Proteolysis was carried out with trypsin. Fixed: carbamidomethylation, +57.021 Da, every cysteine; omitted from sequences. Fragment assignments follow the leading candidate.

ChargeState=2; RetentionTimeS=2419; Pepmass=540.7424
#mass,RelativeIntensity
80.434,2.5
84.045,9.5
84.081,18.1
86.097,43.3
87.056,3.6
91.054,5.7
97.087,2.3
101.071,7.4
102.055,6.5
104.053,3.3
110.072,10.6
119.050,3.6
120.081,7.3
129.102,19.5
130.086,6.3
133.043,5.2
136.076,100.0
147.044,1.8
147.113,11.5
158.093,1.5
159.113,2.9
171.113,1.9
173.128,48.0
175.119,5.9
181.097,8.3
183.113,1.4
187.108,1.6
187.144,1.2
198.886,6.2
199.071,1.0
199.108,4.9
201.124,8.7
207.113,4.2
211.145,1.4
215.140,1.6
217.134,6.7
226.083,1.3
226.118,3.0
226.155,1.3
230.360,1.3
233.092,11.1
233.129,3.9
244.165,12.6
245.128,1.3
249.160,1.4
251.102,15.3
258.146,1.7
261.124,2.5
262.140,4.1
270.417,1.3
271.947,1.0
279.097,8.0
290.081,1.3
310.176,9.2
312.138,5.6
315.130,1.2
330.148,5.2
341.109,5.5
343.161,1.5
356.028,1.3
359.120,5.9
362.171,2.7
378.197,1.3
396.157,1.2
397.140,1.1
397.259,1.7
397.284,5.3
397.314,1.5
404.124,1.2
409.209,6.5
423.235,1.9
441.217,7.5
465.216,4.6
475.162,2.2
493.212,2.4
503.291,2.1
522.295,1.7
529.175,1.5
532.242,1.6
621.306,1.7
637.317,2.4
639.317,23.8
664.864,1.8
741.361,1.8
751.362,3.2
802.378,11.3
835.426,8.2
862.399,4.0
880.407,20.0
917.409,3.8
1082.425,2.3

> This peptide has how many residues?
Residue count: 8.

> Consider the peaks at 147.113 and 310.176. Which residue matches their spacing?
The gap is 163.063, which matches tyrosine (Y), residue mass 163.063.

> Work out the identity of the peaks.
147.113,y1
310.176,y2
441.217,y3
639.317,y5
802.378,y6
917.409,y7
279.097,b2
129.102,y1-H2O
130.086,y1-NH3
621.306,y5-H2O
251.102,a2
312.138,internal PTM-H2O
330.148,internal PTM
362.171,internal YPT
396.157,internal TMY
493.212,internal YPTM
84.081,Imm-K-NH3
104.053,Imm-M
136.076,Imm-Y

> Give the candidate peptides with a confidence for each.
#1 YDYPTMYK | 0.90

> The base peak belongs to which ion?
The ion at m/z 136.076 is Imm-Y, corresponding to the immonium ion of tyrosine.

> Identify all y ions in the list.
y1, y2, y3, y5, y6 and y7.